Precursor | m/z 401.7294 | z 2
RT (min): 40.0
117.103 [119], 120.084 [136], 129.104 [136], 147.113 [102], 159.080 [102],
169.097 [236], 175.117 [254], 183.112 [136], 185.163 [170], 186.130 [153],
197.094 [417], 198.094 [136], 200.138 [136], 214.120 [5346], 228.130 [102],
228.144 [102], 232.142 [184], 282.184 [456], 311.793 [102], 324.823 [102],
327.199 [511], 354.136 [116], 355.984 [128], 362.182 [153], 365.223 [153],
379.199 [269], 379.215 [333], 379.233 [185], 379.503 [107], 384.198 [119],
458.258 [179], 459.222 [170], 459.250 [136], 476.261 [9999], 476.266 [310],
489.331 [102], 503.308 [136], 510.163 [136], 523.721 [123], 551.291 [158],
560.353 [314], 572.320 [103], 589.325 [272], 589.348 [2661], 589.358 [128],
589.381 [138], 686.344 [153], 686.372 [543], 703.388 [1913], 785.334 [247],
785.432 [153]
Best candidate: VNLPFGR, probability 99%
Chemical formula: C37H59N11O9 | Theoretical neutral mass: 801.4497 Da | Error: -6.8 ppm | Intensity explained: 78% | Bond coverage: 6 of 6 | Protein's organism: Pan troglodytes | Measured neutral mass: 801.444 Da
Assigned peaks: 120.08 imm. F, 175.12 y1, 197.09 b2-NH3, 214.12 b2, 232.14 y2, 327.20 b3, 362.18 y3-NH3, 379.22 y3, 476.26 y4, 572.32 y5-NH3, 589.35 y5, 686.37 y6-NH3, 703.39 y6

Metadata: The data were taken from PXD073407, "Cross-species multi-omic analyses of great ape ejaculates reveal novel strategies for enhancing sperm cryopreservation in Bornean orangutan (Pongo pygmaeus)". Species listed for the study: Pan troglodytes and Pongo pygmaeus. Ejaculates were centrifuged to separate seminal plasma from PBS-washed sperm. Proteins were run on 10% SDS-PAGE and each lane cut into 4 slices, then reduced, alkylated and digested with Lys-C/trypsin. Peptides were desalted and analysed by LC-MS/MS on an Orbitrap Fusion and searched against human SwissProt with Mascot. Experimental condition: material: seminal plasma. Digestion was done with trypsin. MS used: Orbitrap Fusion.